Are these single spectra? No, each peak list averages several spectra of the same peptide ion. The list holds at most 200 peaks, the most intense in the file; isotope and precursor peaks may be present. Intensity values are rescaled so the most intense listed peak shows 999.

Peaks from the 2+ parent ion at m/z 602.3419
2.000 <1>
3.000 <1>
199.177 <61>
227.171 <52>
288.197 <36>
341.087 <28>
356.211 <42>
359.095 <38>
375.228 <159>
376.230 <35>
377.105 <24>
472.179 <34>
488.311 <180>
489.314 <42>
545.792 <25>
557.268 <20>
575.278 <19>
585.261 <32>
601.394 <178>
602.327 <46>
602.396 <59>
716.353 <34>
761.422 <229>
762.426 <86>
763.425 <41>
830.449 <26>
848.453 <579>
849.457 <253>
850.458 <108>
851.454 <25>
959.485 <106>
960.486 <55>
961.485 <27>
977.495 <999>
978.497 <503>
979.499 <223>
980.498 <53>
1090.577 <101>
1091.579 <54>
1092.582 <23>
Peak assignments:
  288.197 y2 +IR
  375.228 y3 +S
  488.311 y4 +I
  761.422 y6 +C[+57.0215]L
  848.453 y7 +S
  977.495 y8 +E
  1090.577 y9 +I
  545.792 y9^2
  227.171 b2 +LI
  356.211 b3 +E
  716.353 b6 +SC[+57.0215]L
  830.449 y7-H2O
  959.485 y8-H2O
  585.261 b5-H2O
  199.177 a2
  602.327 prec^2
  359.095 ESC[+57.0215]-H2O internal
  377.105 ESC[+57.0215] internal
  376.230 y3 iso1
  489.314 y4 iso1
  762.426 y6 iso1
  763.425 y6 iso2
  849.457 y7 iso1
  850.458 y7 iso2
  851.454 y7 iso3
  960.486 y8-H2O iso1
  961.485 y8-H2O iso2
  978.497 y8 iso1
  979.499 y8 iso2
  980.498 y8 iso3
  1091.579 y9 iso1
  1092.582 y9 iso2
Proposed peptides: {"LIESC[+57.0215]LISIR": "very strong, 99%"}
Formula: C52H94N14O16S
Intensity explained: 93%

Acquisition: The sample was obtained from Zea mays. How were the ions fragmented? By CID.